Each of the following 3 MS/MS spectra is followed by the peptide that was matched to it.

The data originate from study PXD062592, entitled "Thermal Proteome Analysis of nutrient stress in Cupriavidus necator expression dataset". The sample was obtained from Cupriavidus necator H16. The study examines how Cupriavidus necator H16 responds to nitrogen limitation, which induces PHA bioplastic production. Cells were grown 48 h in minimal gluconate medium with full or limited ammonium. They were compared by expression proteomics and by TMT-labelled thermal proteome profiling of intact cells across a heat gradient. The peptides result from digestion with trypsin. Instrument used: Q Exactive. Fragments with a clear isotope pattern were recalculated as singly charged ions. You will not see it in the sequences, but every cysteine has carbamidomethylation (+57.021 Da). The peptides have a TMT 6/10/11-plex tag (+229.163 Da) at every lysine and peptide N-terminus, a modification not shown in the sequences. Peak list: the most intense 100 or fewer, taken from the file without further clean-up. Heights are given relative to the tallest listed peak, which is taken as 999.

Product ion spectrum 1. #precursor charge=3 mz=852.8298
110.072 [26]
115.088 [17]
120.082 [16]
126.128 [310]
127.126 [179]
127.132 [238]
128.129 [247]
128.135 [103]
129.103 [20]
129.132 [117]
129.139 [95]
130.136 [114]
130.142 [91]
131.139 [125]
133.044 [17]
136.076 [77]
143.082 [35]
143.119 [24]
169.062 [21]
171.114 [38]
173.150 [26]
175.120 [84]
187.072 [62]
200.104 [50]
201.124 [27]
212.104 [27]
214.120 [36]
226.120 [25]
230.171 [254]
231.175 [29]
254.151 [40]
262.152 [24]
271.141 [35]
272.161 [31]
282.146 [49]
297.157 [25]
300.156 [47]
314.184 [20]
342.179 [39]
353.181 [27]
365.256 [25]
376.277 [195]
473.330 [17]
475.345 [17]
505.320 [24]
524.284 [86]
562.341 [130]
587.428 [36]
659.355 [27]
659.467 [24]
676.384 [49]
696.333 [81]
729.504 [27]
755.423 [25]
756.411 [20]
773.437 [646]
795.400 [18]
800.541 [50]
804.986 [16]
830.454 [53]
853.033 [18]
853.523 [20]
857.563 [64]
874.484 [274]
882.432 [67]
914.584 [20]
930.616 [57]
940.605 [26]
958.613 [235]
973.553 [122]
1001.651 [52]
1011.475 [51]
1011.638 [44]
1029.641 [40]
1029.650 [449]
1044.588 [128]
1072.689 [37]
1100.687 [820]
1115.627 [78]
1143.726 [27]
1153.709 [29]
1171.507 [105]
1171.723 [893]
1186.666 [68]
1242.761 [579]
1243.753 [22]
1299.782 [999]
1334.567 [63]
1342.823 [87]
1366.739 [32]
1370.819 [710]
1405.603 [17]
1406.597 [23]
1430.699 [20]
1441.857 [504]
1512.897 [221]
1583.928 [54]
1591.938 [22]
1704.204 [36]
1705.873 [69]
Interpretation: KAAAGTAAAAGAAAAVTPNGEK [99%]
Modified residues: only the fixed ones
Protein: Hypothetical membrane associated protein (H16_A2637, Q0K8F2)
Peak labels:
115.088  int AA-CO
126.128  reporter ion
127.126  reporter ion
127.132  reporter ion
128.129  reporter ion
128.135  reporter ion
129.132  reporter ion
129.139  reporter ion
130.136  reporter ion
130.142  reporter ion
131.139  reporter ion
143.082  int AA
143.119  int AV-CO
169.062  int GE-H2O
171.114  int AV
187.072  int GE
200.104  int AAG
201.124  int VT
212.104  int PN
214.120  int AAA
230.171  intact tag
231.175  intact tag+i
254.151  int AVT-H2O
271.141  int AAAG
272.161  int AVT
365.256  b3²⁺
376.277  y1
505.320  y2
562.341  y3
587.428  b1
659.355  y4-NH3
676.384  y4
729.504  b3
755.423  y5-H2O
756.411  y5-NH3
773.437  y5
800.541  b4
857.563  b5
874.484  y6
930.616  a6
940.605  b6-H2O
958.613  b6
973.553  y7
1001.651  a7
1011.638  b7-H2O
1029.650  b7
1044.588  y8
1072.689  a8
1100.687  b8
1115.627  y9
1143.726  a9
1153.709  b9-H2O
1171.723  b9
1186.666  y10
1242.761  b10
1299.782  b11
1342.823  a12
1370.819  b12
1441.857  b13
1512.897  b14
1583.928  b15

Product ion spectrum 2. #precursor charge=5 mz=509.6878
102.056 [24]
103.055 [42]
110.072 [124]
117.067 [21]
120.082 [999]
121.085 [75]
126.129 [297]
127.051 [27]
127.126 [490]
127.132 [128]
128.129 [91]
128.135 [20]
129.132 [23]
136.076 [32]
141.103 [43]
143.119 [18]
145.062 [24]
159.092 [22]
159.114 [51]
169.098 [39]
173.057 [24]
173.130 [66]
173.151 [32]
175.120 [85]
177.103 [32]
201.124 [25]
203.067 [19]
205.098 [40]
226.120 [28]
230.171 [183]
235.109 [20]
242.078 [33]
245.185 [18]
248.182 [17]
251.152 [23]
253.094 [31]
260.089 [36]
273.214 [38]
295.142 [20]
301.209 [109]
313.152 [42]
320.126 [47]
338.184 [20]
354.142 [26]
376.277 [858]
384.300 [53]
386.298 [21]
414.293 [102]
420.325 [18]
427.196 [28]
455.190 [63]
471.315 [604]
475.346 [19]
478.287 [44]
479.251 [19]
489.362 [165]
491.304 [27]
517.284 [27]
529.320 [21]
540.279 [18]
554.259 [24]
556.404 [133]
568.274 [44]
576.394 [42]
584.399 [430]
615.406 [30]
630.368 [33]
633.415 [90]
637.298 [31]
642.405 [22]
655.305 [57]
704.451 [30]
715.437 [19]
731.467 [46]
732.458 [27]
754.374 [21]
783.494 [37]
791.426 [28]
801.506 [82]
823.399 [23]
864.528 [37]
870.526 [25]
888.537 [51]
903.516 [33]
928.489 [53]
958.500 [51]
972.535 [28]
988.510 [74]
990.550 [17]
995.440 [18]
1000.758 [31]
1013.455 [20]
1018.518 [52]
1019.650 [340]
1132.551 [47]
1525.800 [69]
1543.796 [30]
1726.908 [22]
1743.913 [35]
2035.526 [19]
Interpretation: ALGIFGDSVTTDHISPAGSIK [99%]
Modified residues: only the fixed ones
Protein: Aconitate hydratase (acnA, Q0K8F1)
Peak labels:
110.072  Imm-H
117.067  int GS-CO
120.082  Imm-F
121.085  Imm-F+i
126.129  reporter ion
127.051  int GS-H2O
127.126  reporter ion
127.132  reporter ion
128.129  reporter ion
128.135  reporter ion
129.132  reporter ion
141.103  int PA-CO
145.062  int GS
169.098  int PA
173.057  int GD
173.130  int VT-CO
177.103  int FG-CO
201.124  int VT
203.067  int DS
205.098  int FG
226.120  int PAG
230.171  intact tag
242.078  int GDS-H2O
245.185  y2²⁺
251.152  int HI
253.094  int DH
260.089  int GDS
273.214  a1
301.209  b1
313.152  int SPAG
320.126  int FGD
338.184  int HIS
354.142  int TDH
376.277  y1
386.298  a2
414.293  b2
455.190  int TTDH
471.315  b3
489.362  y2
556.404  a4
576.394  y3
584.399  b4
615.406  y4-H2O
633.415  y4
704.451  y5
731.467  b5
783.494  y6-H2O
801.506  y6
870.526  y7-H2O
888.537  y7
903.516  b7
972.535  b8-H2O
990.550  b8
1525.800  b13-H2O
1543.796  b13
1743.913  b15

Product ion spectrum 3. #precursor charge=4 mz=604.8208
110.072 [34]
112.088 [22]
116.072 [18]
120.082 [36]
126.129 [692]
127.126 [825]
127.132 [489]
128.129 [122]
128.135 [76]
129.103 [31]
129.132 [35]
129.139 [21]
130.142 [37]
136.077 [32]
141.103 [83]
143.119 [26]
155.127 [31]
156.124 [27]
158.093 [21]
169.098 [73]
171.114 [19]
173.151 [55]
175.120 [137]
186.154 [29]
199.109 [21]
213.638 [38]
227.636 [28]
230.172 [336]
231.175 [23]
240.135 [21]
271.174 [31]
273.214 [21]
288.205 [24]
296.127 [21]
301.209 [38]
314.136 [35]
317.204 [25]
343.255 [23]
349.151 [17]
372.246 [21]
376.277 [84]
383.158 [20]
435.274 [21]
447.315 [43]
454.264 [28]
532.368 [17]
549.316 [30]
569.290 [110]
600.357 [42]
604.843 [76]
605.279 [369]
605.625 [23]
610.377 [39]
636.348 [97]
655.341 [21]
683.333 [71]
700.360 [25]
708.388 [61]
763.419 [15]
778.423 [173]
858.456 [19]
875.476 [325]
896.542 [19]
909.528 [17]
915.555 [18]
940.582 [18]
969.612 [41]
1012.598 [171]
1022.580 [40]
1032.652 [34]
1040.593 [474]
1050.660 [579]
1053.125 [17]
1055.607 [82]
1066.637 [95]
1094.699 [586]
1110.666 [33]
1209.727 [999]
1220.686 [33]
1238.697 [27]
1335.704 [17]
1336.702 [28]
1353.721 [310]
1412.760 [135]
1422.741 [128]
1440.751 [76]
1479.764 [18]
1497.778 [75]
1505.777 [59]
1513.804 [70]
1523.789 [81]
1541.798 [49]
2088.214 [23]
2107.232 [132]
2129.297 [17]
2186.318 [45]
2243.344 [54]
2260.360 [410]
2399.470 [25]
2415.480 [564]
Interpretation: SHDNKPTDSTPAASNFLR [99%]
Modified residues: only the fixed ones
Protein: Glutamine--tRNA ligase (glnS, Q0K808)
Peak labels:
110.072  Imm-H
112.088  Imm-R-NH3
120.082  Imm-F
126.129  reporter ion
127.126  reporter ion
127.132  reporter ion
128.129  reporter ion
128.135  reporter ion
129.132  reporter ion
129.139  reporter ion
130.142  reporter ion
158.093  y1-NH3
175.120  y1
227.636  b2²⁺
230.172  intact tag
231.175  intact tag+i
240.135  int PAA
288.205  y2
296.127  int PTD-H2O
314.136  int PTD
317.204  b1
349.151  int SNF
435.274  y3
454.264  b2
549.316  y4
569.290  b3
636.348  y5
655.341  a4
683.333  b4
778.423  y7
858.456  y8-NH3
875.476  y8
1012.598  a5
1022.580  b5-H2O
1040.593  b5
1220.686  b7-H2O
1238.697  b7
1335.704  b8-H2O
1336.702  b8-NH3
1353.721  b8
1412.760  a9
1422.741  b9-H2O
1440.751  b9
1513.804  a10
1523.789  b10-H2O
1541.798  b10